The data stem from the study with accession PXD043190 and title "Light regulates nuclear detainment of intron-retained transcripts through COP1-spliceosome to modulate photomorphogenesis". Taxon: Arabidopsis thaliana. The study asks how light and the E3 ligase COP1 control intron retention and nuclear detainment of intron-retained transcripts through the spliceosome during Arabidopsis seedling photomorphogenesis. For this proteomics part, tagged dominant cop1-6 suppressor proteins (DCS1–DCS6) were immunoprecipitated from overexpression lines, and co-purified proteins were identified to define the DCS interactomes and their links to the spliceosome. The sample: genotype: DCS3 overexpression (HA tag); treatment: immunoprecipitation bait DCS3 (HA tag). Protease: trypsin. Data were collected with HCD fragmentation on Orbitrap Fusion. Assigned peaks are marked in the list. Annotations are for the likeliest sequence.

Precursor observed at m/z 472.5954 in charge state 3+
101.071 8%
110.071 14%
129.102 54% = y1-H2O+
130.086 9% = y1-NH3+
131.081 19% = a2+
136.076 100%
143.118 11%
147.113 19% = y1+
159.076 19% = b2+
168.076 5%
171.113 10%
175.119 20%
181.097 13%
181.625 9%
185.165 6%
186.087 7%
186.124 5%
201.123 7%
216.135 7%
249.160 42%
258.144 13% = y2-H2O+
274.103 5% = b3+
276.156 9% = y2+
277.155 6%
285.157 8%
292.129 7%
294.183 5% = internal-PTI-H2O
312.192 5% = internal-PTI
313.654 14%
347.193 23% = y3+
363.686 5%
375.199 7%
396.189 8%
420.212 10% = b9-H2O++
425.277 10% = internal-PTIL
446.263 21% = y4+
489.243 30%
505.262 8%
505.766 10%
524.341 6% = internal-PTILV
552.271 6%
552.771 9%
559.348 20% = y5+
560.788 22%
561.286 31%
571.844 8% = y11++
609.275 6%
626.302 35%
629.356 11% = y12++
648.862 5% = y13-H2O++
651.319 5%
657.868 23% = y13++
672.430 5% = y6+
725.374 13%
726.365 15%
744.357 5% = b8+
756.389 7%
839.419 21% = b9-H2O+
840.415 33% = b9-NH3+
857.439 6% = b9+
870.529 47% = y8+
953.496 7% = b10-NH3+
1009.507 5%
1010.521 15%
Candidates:
- TGDGSKPTILVAEK (0.99)
Chemical formula: C61H106N16O22; Theoretical neutral mass: 1414.7668 Da; Intensity explained: 44%; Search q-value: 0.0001; Species: Arabidopsis thaliana; Cleavage: one end was not made by the enzyme; Residues the ladder does not order: G4-K6, P7-T8